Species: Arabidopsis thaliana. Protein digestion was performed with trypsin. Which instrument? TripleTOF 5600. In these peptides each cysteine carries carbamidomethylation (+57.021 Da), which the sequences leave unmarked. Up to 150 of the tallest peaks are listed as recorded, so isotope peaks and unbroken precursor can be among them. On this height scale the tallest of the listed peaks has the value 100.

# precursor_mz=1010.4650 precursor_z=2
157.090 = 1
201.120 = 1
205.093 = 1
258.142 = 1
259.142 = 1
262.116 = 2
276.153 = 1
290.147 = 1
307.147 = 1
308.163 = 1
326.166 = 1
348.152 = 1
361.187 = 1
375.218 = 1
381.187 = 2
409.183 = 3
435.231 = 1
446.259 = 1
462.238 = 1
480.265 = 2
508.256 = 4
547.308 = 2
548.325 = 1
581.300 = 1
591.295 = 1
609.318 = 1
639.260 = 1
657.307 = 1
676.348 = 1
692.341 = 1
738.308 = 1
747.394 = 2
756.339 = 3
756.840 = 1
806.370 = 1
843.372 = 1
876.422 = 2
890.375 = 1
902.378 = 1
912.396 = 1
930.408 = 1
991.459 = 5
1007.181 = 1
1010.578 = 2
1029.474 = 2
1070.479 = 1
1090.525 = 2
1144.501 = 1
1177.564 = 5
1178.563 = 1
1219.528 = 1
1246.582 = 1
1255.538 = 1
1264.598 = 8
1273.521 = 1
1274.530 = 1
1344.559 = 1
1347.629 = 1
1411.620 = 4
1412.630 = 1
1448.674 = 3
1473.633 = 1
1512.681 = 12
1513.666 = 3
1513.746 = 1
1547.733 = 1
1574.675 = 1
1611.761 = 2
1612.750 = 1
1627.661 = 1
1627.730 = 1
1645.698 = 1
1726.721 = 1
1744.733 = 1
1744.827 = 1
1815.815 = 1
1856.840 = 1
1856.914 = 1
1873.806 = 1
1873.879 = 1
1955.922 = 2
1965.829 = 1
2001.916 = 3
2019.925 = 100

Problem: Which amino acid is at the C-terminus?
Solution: Residue: lysine (K).

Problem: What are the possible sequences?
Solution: GFGFVTM[+15.9949]SSVDEAETAVEK [0.99]

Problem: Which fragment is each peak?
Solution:
276.153,y_2
375.218,y_3
446.259,y_4
547.308,y_5
676.348,y_6
747.394,y_7
876.422,y_8
991.459,y_9
1090.525,y_10
1177.564,y_11
1264.598,y_12
1411.620,y_13
1512.681,y_14
1611.761,y_15
806.370,y_15++
1815.815,y_17
262.116,b_3
409.183,b_4
508.256,b_5
756.339,b_7
843.372,b_8
930.408,b_9
1029.474,b_10
1144.501,b_11
1273.521,b_12
1344.559,b_13
1473.633,b_14
1574.675,b_15
1645.698,b_16
1873.806,b_18
258.142,y_2-H2O
1246.582,y_12-H2O
1347.629,y_13-CH4SO
1448.674,y_14-CH4SO
591.295,b_6-H2O
692.341,b_7-CH4SO
912.396,b_9-H2O
1255.538,b_12-H2O
2019.925,parent
1178.563,y_11 13C
1412.630,y_13 13C

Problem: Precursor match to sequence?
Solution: +0.6 ppm, based on a calculated m/z of 1010.4644.